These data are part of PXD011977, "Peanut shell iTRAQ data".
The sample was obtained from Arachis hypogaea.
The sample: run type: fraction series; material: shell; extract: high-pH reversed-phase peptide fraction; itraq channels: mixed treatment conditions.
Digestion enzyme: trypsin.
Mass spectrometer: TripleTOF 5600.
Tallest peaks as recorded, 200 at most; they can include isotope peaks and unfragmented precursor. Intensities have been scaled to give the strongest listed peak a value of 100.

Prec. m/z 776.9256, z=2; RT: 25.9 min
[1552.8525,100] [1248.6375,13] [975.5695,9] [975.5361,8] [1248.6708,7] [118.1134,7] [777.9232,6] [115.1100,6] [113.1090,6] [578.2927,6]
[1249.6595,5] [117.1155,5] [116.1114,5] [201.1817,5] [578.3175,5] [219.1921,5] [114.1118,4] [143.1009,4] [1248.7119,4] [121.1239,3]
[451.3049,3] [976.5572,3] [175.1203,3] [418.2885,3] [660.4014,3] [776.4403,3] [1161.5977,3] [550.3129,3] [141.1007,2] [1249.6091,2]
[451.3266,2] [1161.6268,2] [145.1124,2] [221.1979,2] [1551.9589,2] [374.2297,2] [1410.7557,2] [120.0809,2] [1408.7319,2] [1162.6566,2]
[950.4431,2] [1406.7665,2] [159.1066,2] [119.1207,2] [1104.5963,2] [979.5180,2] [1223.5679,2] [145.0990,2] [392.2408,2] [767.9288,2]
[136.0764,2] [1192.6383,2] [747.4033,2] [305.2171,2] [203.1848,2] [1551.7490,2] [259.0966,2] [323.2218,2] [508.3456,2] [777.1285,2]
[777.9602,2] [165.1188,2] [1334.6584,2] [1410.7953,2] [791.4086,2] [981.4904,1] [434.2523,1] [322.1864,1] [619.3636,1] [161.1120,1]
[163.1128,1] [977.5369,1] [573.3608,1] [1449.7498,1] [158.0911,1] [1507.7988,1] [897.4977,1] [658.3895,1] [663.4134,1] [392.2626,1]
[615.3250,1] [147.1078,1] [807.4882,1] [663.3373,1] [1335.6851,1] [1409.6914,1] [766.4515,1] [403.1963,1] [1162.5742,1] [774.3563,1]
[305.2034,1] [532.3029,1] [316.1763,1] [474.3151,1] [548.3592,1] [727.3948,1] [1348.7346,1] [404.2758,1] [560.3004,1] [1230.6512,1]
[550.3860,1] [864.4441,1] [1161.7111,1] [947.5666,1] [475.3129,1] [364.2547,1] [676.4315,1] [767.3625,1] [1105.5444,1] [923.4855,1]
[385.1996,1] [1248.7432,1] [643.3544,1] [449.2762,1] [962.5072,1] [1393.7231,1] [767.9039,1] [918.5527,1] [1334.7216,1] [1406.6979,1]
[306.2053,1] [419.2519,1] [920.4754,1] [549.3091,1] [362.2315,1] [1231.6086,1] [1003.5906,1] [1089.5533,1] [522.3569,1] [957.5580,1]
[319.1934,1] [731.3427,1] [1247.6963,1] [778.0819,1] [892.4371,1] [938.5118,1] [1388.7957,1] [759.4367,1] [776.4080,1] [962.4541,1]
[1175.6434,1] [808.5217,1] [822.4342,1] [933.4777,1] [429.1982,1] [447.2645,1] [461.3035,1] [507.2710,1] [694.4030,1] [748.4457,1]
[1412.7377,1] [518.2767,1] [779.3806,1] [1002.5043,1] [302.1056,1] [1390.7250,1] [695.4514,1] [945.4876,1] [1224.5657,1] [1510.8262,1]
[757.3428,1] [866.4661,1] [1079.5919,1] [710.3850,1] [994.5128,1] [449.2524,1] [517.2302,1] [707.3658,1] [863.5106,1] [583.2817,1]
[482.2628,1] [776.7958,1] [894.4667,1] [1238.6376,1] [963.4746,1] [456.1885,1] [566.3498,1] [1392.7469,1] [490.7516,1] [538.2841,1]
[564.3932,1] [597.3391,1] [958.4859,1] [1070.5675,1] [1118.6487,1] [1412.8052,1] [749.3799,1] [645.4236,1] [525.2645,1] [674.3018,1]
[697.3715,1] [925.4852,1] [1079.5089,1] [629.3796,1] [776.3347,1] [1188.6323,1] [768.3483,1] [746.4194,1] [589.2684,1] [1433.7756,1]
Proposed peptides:
  (+304.21)-SGEPAFSVLVSR	fairly confident
Error: -12.7 ppm | Matched intensity: 40% | Backbone bonds with an ion: 8 of 11 | Precursor neutral mass: 1551.837 Da | Order taken from the database: P4-A5, V8-L9, V10-S11
Peak annotations: reporter 113.1090, reporter 114.1118, reporter 115.1100, reporter 116.1114, reporter 117.1155, reporter 118.1134, reporter 119.1207, y1-17 158.0911, y1 175.1203, y6-17^2 322.1864, a1 364.2547, b1 392.2408, a3 550.3129, b3-18 560.3004, y5 573.3608, b3 578.3175, y6 660.4014, parent-18^2 767.9288, y7 807.4882, y9-18 957.5580, b7-18 962.5072, y9 975.5695, y10 1104.5963, y11 1161.6268, b9 1192.6383, parent 1552.8525